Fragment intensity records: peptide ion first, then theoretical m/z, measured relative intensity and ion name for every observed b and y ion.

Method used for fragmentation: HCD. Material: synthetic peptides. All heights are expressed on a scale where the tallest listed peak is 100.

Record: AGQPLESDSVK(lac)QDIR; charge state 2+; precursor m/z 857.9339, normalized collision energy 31
129.07	40	b2
175.12	100	y1
257.12	30	b3
288.20	53	y2
354.18	5	b4
403.23	15	y3
467.26	4	b5
531.29	23	y4
681.35	9	y11^2
683.34	10	b7
729.88	38	y12^2
731.40	23	y5
793.90	7	y13^2
798.36	3	b8
822.42	6	y14^2
830.47	3	y6
917.51	21	y7
1032.53	19	y8
1119.56	100	y9
1184.58	2	b11
1248.61	57	y10
1361.69	3	y11
1458.74	34	y12

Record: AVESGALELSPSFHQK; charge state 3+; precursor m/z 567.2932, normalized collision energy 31
147.11	46	y1
171.11	100	b2
275.17	9	y2
300.16	22	b3
372.20	26	y6^2
412.23	29	y3
415.71	7	y7^2
444.21	4	b5
536.77	4	y9^2
593.32	1	y10^2
628.33	6	b7
646.33	5	y5
700.86	1	y13^2
743.38	60	y6
757.37	9	b8
765.38	21	y14^2
830.42	52	y7
943.50	23	y8
1054.54	8	b11
1072.54	34	y9
1141.57	2	b12
1185.63	9	y10
1256.66	2	y11

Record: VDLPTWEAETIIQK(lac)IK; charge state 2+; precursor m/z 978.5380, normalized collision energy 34
147.11	31	y1
215.10	37	b2
260.20	22	y2
328.19	23	b3
425.24	11	b4
460.31	55	y3
588.37	55	y4
701.46	69	y5
814.54	36	y6
814.95	10	y13^2
915.59	46	y7
1044.63	49	y8
1115.67	100	y9
1244.71	70	y10
1430.79	44	y11
1531.84	17	y12
1628.89	18	y13

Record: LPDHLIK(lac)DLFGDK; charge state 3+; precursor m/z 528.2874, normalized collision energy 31
147.11	69	y1
211.14	8	b2
262.14	49	y2
288.66	12	b5^2
319.16	80	y3
463.23	81	b4
466.23	100	y4
502.77	35	b8^2
576.31	36	b5
579.31	67	y5
629.35	23	y10^2
689.40	26	b6
694.34	76	y6
735.39	96	y12^2
894.46	76	y7
1120.62	55	y9

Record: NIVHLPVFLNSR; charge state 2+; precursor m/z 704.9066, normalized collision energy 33
175.12	10	y1
228.13	39	b2
327.20	15	b3
376.19	2	y3
464.26	35	b4
577.35	13	b5
636.35	3	y5
832.47	100	y7
945.55	26	y8
1082.61	14	y9
1181.68	5	y10

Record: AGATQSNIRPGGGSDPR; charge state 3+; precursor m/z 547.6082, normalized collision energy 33
129.07	5	b2
175.12	6	y1
200.10	5	b3
272.17	100	y2
301.15	3	b4
371.68	1	y8^2
429.21	1	b5
449.73	1	y9^2
450.24	1	b9^2
506.27	1	y10^2
516.24	1	b6
563.29	1	y11^2
606.81	4	y12^2
630.28	1	b7
645.30	1	y7
670.84	3	y13^2
685.33	1	b15^2
721.36	2	y14^2
733.85	1	b16^2
742.35	3	y8
743.37	1	b8
756.88	1	y15^2
785.39	1	y16^2
899.47	1	b9

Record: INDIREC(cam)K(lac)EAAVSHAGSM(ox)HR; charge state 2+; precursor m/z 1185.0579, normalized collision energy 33
175.12	100	y1
343.16	36	b3
456.25	54	b4